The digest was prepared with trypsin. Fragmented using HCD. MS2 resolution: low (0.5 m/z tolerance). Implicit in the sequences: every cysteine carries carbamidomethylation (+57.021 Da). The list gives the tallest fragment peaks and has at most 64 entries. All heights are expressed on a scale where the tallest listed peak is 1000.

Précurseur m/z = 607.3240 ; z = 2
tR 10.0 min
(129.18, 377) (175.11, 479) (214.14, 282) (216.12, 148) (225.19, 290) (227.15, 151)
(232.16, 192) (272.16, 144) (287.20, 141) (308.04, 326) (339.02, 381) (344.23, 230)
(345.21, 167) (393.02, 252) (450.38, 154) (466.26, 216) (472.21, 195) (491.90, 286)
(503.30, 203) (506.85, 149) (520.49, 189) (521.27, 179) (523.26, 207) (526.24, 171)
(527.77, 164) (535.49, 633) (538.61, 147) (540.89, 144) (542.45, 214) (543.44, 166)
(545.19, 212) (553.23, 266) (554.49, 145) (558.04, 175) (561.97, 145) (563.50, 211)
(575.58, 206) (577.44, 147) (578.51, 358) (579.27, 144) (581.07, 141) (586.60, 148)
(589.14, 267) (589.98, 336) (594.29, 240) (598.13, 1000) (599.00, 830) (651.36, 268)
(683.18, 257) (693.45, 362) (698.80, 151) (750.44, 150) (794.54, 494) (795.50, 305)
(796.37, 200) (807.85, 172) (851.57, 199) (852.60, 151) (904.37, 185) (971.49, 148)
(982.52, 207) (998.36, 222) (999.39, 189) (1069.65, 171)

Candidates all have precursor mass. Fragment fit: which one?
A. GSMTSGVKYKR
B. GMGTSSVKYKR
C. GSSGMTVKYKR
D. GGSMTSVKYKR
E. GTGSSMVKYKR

Candidate C: GSSGMTVKYKR. Matched b and y ions per candidate: 10 for A, 7 for B, 13 for C, 8 for D and 9 for E.

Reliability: 99%
Fragment annotation:
598.13	prec-H2O^2
535.49	y9^2
794.54	y6
175.11	y1
693.45	y5
795.50	y6 iso1
491.90	y8^2
214.14	b3-H2O
594.29	y4
466.26	y3
982.52	y8
232.16	b3
1069.65	y9